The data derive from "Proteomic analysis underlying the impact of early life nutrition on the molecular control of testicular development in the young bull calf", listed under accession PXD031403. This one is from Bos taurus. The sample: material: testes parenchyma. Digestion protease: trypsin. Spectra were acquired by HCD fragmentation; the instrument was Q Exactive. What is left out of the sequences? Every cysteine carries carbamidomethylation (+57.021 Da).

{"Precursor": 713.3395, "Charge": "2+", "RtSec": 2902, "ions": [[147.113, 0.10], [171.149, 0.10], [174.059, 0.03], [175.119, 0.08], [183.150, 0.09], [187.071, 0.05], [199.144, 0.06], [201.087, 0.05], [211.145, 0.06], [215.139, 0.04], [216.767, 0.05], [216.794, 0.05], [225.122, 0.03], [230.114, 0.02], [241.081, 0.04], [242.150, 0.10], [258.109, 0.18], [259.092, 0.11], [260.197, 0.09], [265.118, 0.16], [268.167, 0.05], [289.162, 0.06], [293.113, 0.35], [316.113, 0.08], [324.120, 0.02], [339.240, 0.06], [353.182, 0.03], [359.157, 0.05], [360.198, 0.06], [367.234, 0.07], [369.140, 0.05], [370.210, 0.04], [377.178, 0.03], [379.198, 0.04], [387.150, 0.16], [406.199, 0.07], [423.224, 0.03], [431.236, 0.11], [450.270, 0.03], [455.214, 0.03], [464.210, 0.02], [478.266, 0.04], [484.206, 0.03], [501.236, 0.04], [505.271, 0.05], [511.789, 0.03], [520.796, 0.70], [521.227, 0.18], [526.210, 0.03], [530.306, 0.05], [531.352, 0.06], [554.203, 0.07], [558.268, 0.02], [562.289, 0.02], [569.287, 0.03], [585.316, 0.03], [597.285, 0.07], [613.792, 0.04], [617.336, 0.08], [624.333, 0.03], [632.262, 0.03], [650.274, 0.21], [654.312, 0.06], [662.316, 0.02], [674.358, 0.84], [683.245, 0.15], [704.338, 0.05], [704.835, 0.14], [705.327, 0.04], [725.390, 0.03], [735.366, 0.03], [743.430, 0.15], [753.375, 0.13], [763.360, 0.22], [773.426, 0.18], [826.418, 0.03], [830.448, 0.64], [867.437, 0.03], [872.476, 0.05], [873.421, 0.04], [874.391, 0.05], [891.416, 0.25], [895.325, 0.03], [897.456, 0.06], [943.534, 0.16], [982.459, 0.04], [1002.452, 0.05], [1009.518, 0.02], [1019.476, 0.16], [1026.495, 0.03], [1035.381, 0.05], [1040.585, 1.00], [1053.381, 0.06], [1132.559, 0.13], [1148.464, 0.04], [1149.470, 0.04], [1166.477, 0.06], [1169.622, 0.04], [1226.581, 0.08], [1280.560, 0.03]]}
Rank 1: [Acetyl]-MENHEPDGTIIK
Certainty: 90%
Close rivals: YELQQLEGSSDR via the M+1 peak, probability 5%
The evidence is split between these peptides.
Molecular formula: C60H96N16O22S | Calculated mass: 1424.6606 Da | Precursor error: +2.7 ppm | Protein: Transmembrane protein 126A (TMEM126A, Q32L86) | Residues whose order the peaks leave open: P6-D7, G8-I10
Peak assignments, assuming the first: 147.113 y1 | 174.059 b1 | 260.197 y2 | 505.271 y9²⁺ | 526.210 a4 | 531.352 y5 | 554.203 b4 | 562.289 y10²⁺ | 683.245 b5 | 704.338 p-H2O²⁺ | 743.430 y7 | 872.476 y8 | 895.325 b7 | 1035.381 b9-H2O | 1148.464 b10-H2O | 1149.470 b10-H2O isotope | 1166.477 b10
Another precursor seems to contribute: AGEEPLGVGSVAAGGR (2+), giving 175.119 y1 | 258.109 b3 | 289.162 y3 | 360.198 y4 | 387.150 b4 | 431.236 y5 | 484.206 b5 | 530.306 y6 | 597.285 b6 | 617.336 y7 | 654.312 b7 | 674.358 y8 | 753.375 b8 | 773.426 y9 | 830.448 y10 | 943.534 y11 | 1040.585 y12 | 1169.622 y13